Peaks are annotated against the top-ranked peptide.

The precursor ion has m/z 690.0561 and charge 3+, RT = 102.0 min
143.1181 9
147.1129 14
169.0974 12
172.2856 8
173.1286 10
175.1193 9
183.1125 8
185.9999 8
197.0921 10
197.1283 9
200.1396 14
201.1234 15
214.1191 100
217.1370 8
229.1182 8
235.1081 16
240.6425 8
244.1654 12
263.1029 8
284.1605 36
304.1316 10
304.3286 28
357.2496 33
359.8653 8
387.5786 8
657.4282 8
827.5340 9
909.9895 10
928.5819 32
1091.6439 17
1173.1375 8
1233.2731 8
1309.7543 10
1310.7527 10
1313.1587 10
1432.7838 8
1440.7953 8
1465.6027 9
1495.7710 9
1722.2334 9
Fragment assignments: 147.1129 is y1 | 173.1286 is internal-SI-CO | 183.1125 is internal-SI-H2O | 197.0921 is b2-NH3 | 200.1396 is internal-AK | 201.1234 is internal-SI | 214.1191 is b2 | 357.2496 is y3 | 657.4282 is y6 | 827.5340 is y8 | 928.5819 is y9 | 1091.6439 is y10 | 1309.7543 is y12 | 1310.7527 is y12 iso1 | 1440.7953 is y13
Best hit: VNITSIMAFYTGITAKPLK - high
Elemental formula: C96H158N22O26S; Backbone bonds with an ion: 9 of 18; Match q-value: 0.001; Observed mass: 2067.146 Da; Stretches of unproven order: V1-N2, I3-I6, A8-F9, G12-I13, T14-K16, P17-L18

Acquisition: The digestion used trypsin. Measured on Q Exactive.